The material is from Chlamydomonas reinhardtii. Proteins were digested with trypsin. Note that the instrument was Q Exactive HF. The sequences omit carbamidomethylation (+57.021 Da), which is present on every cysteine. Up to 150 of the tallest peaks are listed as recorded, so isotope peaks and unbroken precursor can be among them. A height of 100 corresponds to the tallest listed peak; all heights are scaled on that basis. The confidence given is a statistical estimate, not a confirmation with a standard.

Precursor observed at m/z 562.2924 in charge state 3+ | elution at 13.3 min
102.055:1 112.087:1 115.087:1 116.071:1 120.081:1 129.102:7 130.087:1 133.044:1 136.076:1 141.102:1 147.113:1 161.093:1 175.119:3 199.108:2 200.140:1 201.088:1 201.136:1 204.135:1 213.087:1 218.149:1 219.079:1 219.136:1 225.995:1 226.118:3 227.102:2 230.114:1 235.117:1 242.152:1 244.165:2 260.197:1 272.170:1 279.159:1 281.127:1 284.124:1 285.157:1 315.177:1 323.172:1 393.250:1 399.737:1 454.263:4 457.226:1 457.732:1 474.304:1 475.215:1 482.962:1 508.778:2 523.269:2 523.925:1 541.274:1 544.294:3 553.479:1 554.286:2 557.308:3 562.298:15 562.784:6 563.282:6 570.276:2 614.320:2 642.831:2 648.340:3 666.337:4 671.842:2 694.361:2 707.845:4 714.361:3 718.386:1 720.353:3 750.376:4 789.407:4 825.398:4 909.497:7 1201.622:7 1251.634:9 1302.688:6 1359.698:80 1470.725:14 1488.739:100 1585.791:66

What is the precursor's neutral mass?
M = (m/z − 1.00728) × 3 = 1683.855 Da.

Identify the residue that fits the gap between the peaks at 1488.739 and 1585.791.
The step is 97.052; proline (P) has residue mass 97.053 and matches it.

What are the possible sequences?
1. VPEGTNAARGEESLVR (very strong)

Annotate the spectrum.
y1 = 175.119; y4 = 474.304; y7 = 789.407; y9²⁺ = 508.778; y10²⁺ = 544.294; y11 = 1201.622; y12 = 1302.688; y13 = 1359.698; y14 = 1488.739; y15 = 1585.791; y12-H2O²⁺ = 642.831; y13-NH3²⁺ = 671.842; y14-H2O = 1470.725; int. PE-CO = 199.108; int. PE = 227.102; int. PEG = 284.124; imm(E) = 102.055; imm(R-NH3) = 112.087